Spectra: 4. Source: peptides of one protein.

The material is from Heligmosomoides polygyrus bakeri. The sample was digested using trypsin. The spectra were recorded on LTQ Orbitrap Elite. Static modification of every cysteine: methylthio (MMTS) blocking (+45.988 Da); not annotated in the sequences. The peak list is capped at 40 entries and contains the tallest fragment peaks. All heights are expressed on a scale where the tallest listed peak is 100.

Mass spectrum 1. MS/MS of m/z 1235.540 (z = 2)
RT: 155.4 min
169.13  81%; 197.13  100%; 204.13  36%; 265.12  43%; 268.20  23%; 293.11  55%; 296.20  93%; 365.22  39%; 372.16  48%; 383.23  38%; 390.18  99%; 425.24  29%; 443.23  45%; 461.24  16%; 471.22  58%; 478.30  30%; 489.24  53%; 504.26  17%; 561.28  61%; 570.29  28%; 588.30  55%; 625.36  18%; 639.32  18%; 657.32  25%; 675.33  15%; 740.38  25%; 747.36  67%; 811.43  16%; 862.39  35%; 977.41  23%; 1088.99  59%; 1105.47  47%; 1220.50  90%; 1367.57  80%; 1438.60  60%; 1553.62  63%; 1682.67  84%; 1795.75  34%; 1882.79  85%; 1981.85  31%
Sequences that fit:
#1 EYPVVSIEDAFDQDDWGNWGK, high, 99%
Peak labels:
197.13: int(PV)
296.20: int(PVV)
1220.50: y10
1882.79: y16
1682.67: y14
169.13: int(PV-CO)
1367.57: y11
747.36: y6
1553.62: y13
561.28: y5
1438.60: y12
471.22: b4-H2O
293.11: b2
588.30: b5
489.24: b4
372.16: b3-H2O
1105.47: y9
265.12: a2
383.23: int(PVVS)
204.13: y2
862.39: y7
1795.75: y15
1981.85: y17
570.29: b5-H2O
657.32: b6-H2O
977.41: y8
625.36: int(PVVSIE)
504.26: y4
461.24: a4
675.33: b6

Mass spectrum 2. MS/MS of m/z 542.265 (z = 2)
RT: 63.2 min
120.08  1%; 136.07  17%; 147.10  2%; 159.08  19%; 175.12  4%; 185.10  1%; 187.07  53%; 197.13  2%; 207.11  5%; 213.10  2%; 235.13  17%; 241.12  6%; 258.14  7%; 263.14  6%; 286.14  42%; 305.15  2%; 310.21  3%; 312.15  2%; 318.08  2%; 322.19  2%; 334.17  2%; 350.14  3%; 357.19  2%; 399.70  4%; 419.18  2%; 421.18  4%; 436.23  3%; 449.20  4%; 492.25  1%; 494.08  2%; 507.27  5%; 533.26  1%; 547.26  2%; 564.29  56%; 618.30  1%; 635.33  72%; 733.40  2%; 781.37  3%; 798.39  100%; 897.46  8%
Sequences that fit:
#1 DAVYAGANFR, high, 99%
Peak labels:
798.39: y7
635.33: y6
564.29: y5
187.07: b2
286.14: b3
159.08: a2
136.07: imm(Y)
897.46: y8
263.14: int(VY)
507.27: y4
449.20: b4
399.70: y7^2+
175.12: y1
436.23: y3
781.37: y7-NH3
334.17: int(AVY)
322.19: y2
547.26: y5-NH3
120.08: imm(F)
618.30: y6-NH3
533.26: p-H2O^2+

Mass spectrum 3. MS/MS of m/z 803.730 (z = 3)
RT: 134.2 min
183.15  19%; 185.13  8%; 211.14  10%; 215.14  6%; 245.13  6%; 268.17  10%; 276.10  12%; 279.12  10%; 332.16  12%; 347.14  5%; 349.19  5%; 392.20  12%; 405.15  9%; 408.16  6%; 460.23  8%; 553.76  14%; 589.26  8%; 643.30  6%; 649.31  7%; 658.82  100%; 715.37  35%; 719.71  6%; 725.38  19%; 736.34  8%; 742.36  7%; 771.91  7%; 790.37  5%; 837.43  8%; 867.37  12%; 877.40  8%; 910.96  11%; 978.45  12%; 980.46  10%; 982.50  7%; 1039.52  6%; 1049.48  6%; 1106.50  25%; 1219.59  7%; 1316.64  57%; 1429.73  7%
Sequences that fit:
#1 LAM[Oxidation]QEFMILPIGATSFHEAMR, high, 99%
Peak labels:
658.82: y12^2+
1316.64: y12
715.37: y13^2+
1106.50: y10
553.76: y10^2+
867.37: b7
978.45: y8
276.10: int(M[Oxidation]Q)
392.20: int(FMI)
332.16: b3
910.96: y16^2+
268.17: b3-CH4SO
211.14: int(LP)
279.12: int(FM)
980.46: b8
837.43: y15^2+
736.34: b6
589.26: b5
185.13: b2
877.40: y7
1429.73: y13
771.91: y14^2+
742.36: y19^3+
1219.59: y11
408.16: int(EFM)
643.30: y5
245.13: int(MI)
1039.52: y18^2+
1049.48: y9
790.37: y6

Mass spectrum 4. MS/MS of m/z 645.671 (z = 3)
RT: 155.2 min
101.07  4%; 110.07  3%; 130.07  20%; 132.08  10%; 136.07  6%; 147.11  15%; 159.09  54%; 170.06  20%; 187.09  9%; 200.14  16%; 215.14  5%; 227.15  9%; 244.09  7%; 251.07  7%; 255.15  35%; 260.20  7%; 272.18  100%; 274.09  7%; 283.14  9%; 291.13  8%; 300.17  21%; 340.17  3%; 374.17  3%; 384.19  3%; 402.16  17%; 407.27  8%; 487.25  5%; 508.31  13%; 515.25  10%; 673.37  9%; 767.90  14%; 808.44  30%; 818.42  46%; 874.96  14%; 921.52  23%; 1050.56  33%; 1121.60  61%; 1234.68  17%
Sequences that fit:
#1 WLTGDQLAELYHTFIK, high, 99%
Peak labels:
272.18: a2
1121.60: y9
159.09: imm(W)
818.42: y14^2+
1050.56: y8
808.44: y6
921.52: y7
1234.68: y10
402.16: int(TGDQ)
147.11: y1
767.90: y13^2+
874.96: y15^2+
508.31: y4
673.37: y11-NH3^2+
407.27: y3
260.20: y2
244.09: int(DQ)
136.07: imm(Y)
215.14: int(LT)
101.07: imm(Q)
110.07: imm(H)

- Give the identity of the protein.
  Enolase (HPBE_LOCUS19274, A0A183GB30).

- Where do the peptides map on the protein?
  LAMQEFMILPIGATSFHEAMR (163-183), WLTGDQLAELYHTFIK (240-255), EYPVVSIEDAFDQDDWGNWGK (256-276), DAVYAGANFR (390-399).

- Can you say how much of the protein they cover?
  They account for 68 of the protein's 402 residues (17%).